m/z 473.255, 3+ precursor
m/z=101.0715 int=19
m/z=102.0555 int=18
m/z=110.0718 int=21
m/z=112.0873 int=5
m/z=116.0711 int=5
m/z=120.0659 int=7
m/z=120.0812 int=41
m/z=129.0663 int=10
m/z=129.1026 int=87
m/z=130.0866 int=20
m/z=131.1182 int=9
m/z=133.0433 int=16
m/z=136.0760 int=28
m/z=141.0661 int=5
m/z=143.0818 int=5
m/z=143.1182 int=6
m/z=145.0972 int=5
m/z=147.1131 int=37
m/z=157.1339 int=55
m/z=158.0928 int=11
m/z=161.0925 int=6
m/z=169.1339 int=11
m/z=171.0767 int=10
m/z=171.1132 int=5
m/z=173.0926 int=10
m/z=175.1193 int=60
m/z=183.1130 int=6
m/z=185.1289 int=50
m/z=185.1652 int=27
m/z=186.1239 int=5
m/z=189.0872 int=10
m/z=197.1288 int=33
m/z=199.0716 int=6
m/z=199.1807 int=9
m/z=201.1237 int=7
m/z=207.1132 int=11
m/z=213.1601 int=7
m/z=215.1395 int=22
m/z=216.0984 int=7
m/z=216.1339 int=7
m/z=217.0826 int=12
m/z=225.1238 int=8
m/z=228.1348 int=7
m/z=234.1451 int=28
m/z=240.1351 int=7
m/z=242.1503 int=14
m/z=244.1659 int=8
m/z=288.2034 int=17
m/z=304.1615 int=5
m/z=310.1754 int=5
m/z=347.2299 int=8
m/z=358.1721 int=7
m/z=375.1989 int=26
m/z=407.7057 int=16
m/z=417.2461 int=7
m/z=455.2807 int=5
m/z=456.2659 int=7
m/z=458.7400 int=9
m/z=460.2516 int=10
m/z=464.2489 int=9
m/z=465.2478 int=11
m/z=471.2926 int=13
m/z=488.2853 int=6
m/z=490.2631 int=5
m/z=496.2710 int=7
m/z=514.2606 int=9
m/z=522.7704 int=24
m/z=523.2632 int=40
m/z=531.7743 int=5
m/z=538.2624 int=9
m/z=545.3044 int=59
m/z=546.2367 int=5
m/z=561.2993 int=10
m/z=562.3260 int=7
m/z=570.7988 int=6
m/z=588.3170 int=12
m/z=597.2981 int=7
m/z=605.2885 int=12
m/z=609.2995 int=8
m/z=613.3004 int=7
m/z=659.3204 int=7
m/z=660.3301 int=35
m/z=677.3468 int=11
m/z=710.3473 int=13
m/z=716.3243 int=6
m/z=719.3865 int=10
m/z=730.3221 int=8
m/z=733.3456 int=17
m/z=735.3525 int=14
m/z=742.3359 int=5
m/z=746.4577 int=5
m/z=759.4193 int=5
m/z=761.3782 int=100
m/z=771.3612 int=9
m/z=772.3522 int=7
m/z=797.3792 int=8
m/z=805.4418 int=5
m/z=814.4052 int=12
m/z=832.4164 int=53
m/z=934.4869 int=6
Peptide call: ELLQEKDSQISK (prob. 0.99)
Modifications: none
Molecular formula: C60H104N16O23
Calculated mass: 1416.7460 Da
Intensity explained: 24%
Bond coverage: 9 of 11
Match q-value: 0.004
Protein: Ribosome-binding protein 1-like (LOC116301044, A0A6P8IH09)
Location: 587-598
Precursor neutral mass: 1416.743 Da
Annotation: y1-H2O (129.1026), y9-NH3++ (523.2632), y1 (147.1131), y2 (234.1451), y9-H2O++ (522.7704), a2 (215.1395), y1-NH3 (130.0866), Q immonium (101.0715), a1 (102.0555), y10++ (588.3170), y6 (677.3468), y8-H2O++ (458.7400), b2-H2O (225.1238), y3 (347.2299), y5 (562.3260), y2-H2O (216.1339), y8 (934.4869), y7 (805.4418), y9++ (531.7743)

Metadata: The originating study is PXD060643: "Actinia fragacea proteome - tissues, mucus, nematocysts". organism=Actinia fragacea. Sample details: extract: SDT buffer protein extract, trypsin digest. Protease used: trypsin. Fragment spectra were generated by HCD and measured on Q Exactive HF.